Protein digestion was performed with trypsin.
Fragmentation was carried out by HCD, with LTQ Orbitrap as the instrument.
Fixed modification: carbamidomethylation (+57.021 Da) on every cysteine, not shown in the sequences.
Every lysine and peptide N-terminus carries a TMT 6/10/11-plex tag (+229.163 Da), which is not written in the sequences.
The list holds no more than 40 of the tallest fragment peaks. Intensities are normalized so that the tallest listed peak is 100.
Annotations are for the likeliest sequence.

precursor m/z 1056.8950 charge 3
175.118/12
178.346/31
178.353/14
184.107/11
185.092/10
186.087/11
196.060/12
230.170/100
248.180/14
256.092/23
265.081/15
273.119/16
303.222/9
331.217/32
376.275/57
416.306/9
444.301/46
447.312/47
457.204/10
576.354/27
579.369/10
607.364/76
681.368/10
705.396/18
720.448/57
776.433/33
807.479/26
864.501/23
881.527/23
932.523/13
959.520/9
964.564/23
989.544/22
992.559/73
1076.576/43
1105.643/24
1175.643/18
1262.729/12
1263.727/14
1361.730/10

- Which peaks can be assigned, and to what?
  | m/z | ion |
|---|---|
| 376.275 | y1+ |
| 447.312 | y2+ |
| 576.354 | y3+ |
| 705.396 | y4+ |
| 776.433 | y5+ |
| 932.523 | y7+ |
| 989.544 | y8+ |
| 1076.576 | y9+ |
| 1175.643 | y10+ |
| 331.217 | b1+ |
| 444.301 | b2+ |
| 607.364 | b3+ |
| 720.448 | b4+ |
| 807.479 | b5+ |
| 864.501 | b6+ |
| 992.559 | b7+ |
| 1105.643 | b8+ |
| 303.222 | a1+ |
| 416.306 | a2+ |
| 579.369 | a3+ |
| 964.564 | a7+ |
| 185.092 | internal PS |
| 186.087 | internal GQ |
| 273.119 | internal SGQ |
| 457.204 | internal PSSGQ |
| 230.170 | tag ion |

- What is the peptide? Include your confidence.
  TIYISGQIGM[Oxidation]DPSSGQLVSGGVAEEAK
Match confidence: 90%

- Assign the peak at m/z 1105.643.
  At m/z 1105.643: b8+, corresponding to the first 8 residues (TIYISGQI), charge 1+.

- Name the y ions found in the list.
  y1, y2, y3, y4, y5, y7, y8, y9 and y10.